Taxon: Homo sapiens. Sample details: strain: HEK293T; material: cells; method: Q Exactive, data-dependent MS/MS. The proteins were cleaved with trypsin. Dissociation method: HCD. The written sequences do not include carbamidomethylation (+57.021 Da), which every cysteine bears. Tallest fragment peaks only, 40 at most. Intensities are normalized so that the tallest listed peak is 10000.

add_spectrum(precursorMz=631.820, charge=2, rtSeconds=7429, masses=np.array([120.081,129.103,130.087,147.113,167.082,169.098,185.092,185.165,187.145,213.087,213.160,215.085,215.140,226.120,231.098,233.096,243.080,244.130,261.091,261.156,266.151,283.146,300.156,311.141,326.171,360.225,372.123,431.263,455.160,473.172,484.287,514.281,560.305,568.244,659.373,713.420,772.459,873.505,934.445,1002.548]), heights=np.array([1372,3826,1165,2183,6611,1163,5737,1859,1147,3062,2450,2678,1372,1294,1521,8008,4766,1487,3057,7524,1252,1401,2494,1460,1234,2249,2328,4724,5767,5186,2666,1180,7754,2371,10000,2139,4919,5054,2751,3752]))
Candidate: EMETLVEAVNK
Chance of being right: 0.99
Mods: none
Intensity explained: 69%
Bond coverage: 9 of 10
Observed mass: 1261.625 Da
Matched peaks: 659.373 y6, 233.096 a2, 560.305 y5, 261.156 y2, 473.172 b4-18, 873.505 y8, 772.459 y7, 243.080 b2-18, 431.263 y4, 129.103 y1-18, 1002.548 y9, 213.087 internal ET-18, 261.091 b2, 300.156 internal VEA, 213.160 internal LV, 372.123 b3-18, 360.225 y3, 147.113 y1, 185.165 internal LV-28, 231.098 internal ET, 244.130 y2-17, 215.140 internal TL, 130.087 y1-17, 187.145 internal TL-28